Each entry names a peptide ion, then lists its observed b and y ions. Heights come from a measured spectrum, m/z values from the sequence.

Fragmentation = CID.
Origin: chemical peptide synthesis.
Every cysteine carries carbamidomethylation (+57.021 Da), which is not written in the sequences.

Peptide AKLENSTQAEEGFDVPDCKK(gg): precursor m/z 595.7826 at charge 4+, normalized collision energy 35
200.1394   30 [b2], 261.1557   40 [y1], 275.1443   20 [y3++], 278.6581   10 [b5++], 313.2234   30 [b3],
322.1741   10 [b6++], 332.6578   20 [y4++], 372.6980   70 [b7++], 381.1842   680 [y5++], 389.2507   10 [y2],
393.8536   20 [y9+++], 430.7184   200 [y6++], 436.7273   140 [b8++], 442.2660   70 [b4], 472.2458   110 [b9++],
479.8820   60 [y11+++], 488.2318   50 [y7++], 503.5610   130 [y12+++], 536.7671   230 [b10++], 546.2473   160 [y13+++],
549.2814   150 [y3], 556.3090   60 [b5], 561.7661   90 [y8++], 579.9298   140 [y14+++], 608.9405   60 [y15+++],
629.7991   90 [b12++], 643.3409   60 [b6], 646.9548   60 [y16+++], 654.7981   310 [y10++], 664.3083   70 [y4],
689.9690   30 [y17+++], 703.3333   50 [b13++], 707.3249   30 [b19+++], 719.3194   260 [y11++], 727.6637   110 [y18+++],
744.3887   100 [b7], 754.8380   1000 [y12++], 761.3610   950 [y5], 770.3620   30 [y19+++], 810.3810   390 [b15++],
818.8672   310 [y13++], 860.4294   30 [y6], 869.3911   40 [y14++], 872.4472   80 [b8], 912.9070   10 [y15++],
916.4209   20 [b17++], 943.4843   40 [b9], 975.4564   10 [y7], 1072.5270   20 [b10]

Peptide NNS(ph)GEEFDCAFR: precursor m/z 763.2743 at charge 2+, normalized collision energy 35
229.0931   20 [b2], 322.1874   170 [y2], 393.2245   120 [y3], 396.0915   70 [b3], 537.2215   30 [y8++],
553.2551   420 [y4], 565.7322   40 [y9++], 582.1555   190 [b5], 649.2314   80 [y10++], 706.2529   1000 [y11++],
711.1981   170 [b6], 815.3505   600 [y6], 858.2665   80 [b7], 944.3931   590 [y7], 973.2935   200 [b8],
1073.4357   80 [y8], 1130.4572   470 [y9], 1133.3241   30 [b9], 1204.3612   30 [b10], 1297.4554   80 [y10],
1351.4297   40 [b11]

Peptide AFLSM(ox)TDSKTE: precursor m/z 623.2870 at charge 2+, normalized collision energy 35
219.1128   300 [b2], 249.1081   390 [y2], 290.1347   10 [y5++], 332.1969   230 [b3], 377.2031   190 [y3],
414.1762   60 [y7++], 419.2289   130 [b4], 457.6922   50 [y8++], 464.2351   280 [y4], 499.2366   320 [b9++],
514.2343   920 [y9++], 549.7604   920 [b10++], 566.2643   240 [b5], 579.2620   360 [y5], 587.7684   170 [y10++],
667.3120   100 [b6], 680.3098   440 [y6], 782.3389   280 [b7], 827.3452   300 [y7], 869.3710   250 [b8],
914.3771   980 [y8], 997.4659   1000 [b9], 1027.4612   470 [y9], 1098.5135   720 [b10]

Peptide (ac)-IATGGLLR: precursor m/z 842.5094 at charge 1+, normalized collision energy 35
288.2030   30 [y2], 328.1867   140 [b3], 385.2082   210 [b4], 401.2871   20 [y3], 442.2296   1000 [b5],
458.3085   40 [y4], 515.3300   80 [y5], 555.3137   210 [b6], 616.3777   80 [y6], 668.3978   50 [b7],
687.4148   110 [y7]

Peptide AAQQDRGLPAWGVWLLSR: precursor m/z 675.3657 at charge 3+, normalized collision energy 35
244.6632   20 [y4++], 262.1510   220 [y2], 337.7029   30 [y5++], 375.2350   250 [y3], 387.2371   20 [y6++],
420.7198   150 [b8++], 469.2462   80 [b9++], 488.3191   240 [y4], 504.7647   270 [b10++], 508.7874   130 [y8++],
514.2256   10 [b5], 544.3060   30 [y9++], 592.8324   840 [y10++], 597.8044   1000 [b11++], 626.3151   550 [b12++],
649.3744   40 [y11++], 670.3267   10 [b6], 727.3482   30 [b7], 755.9357   40 [y13++], 768.8890   420 [b14++],
773.4669   130 [y6], 813.4492   40 [y14++], 825.4310   490 [b15++], 830.4883   490 [y7], 840.4323   690 [b8],
877.4785   110 [y15++], 881.9730   900 [b16++], 925.4890   270 [b17++], 937.4850   20 [b9], 941.5078   40 [y16++],
977.0263   10 [y17++], 1008.5221   130 [b10], 1016.5676   150 [y8], 1087.6047   30 [y9], 1184.6575   160 [y10],
1194.6014   30 [b11], 1251.6229   10 [b12], 1350.6913   30 [b13]

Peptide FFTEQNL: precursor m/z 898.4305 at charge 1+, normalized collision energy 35
295.1441   60 [b2], 374.2034   320 [y3], 396.1918   100 [b3], 503.2460   180 [y4], 525.2344   160 [b4],
604.2937   600 [y5], 653.2930   920 [b5], 751.3621   80 [y6], 767.3359   1000 [b6]

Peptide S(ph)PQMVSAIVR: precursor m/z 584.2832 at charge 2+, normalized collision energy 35
175.1190   60 [y1], 265.0584   40 [b2], 274.1874   220 [y2], 322.7081   10 [y6++], 387.2714   160 [y3],
388.2284   40 [y7++], 393.1170   300 [b3], 452.2577   150 [y8++], 458.3085   210 [y4], 500.7841   130 [y9++],
524.1575   410 [b4], 545.3406   950 [y5], 623.2259   290 [b5], 644.4090   1000 [y6], 710.2579   30 [b6],
775.4495   910 [y7], 781.2950   20 [b7], 894.3791   80 [b8], 903.5081   50 [y8], 993.4475   60 [b9]

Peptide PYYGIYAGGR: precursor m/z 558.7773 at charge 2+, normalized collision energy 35
175.1190   30 [y1], 232.1404   20 [y2], 261.1234   290 [b2], 262.1348   40 [y5++], 289.1619   60 [y3],
318.6768   10 [y6++], 360.1990   120 [y4], 424.1867   180 [b3], 428.7192   40 [y8++], 481.2082   120 [b4],
510.2509   20 [y9++], 523.2623   540 [y5], 594.2922   180 [b5], 636.3464   130 [y6], 693.3679   550 [y7],
757.3555   80 [b6], 828.3926   40 [b7], 856.4312   1000 [y8], 885.4141   20 [b8], 1019.4945   110 [y9]

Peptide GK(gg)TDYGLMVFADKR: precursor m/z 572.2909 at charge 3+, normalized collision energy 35
175.1190   20 [y1], 300.1666   130 [b2], 303.2139   280 [y2], 318.6768   50 [y5++], 368.6667   30 [b6++],
401.2143   60 [b3], 418.2408   30 [y3], 425.2087   20 [b7++], 433.7313   70 [y7++], 489.2780   80 [y4],
490.2733   60 [y8++], 516.2413   40 [b4], 518.7841   50 [y9++], 540.2631   60 [b9++], 600.3157   200 [y10++],
613.7974   20 [b10++], 636.3464   200 [y5], 649.3159   40 [b11++], 657.8292   240 [y11++], 679.3046   30 [b5],
706.8294   70 [b12++], 708.3530   1000 [y12++], 735.4148   140 [y6], 736.3260   130 [b6], 829.4219   10 [y13++],
849.4101   60 [b7], 866.4553   40 [y7], 980.4506   50 [b8], 1079.5190   30 [b9]